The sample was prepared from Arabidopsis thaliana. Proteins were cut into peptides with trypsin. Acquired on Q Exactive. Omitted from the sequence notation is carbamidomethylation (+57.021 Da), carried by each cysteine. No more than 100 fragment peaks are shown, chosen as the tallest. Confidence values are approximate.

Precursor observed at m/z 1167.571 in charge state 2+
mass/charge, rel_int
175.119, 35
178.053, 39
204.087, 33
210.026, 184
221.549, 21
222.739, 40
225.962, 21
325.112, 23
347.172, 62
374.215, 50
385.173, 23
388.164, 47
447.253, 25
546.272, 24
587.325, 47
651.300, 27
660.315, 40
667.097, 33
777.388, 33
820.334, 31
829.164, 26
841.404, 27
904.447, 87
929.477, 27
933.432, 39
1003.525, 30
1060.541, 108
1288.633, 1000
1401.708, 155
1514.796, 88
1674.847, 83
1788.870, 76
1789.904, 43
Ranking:
- FAQAQNCLLPMGVTSENVAQR | firm, 99%
Calculated monoisotopic mass: 2333.1256 Da | Explained intensity: 76% | From protein: 3-ketoacyl-CoA thiolase 2, peroxisomal (PED1, Q56WD9) | Taxon: Arabidopsis thaliana | Observed mass: 2333.127 Da
Assigned peaks: 1288.633: y(12), 1401.708: y(13), 1060.541: y(10), 1514.796: y(14), 904.447: y(8), 1674.847: y(15), 1788.870: y(16), 347.172: b(3), 374.215: y(3), 587.325: y(5), 388.164: int(NCL), 660.315: b(6), 933.432: b(8), 175.119: y(1), 820.334: b(7), 1003.525: y(9), 546.272: b(5)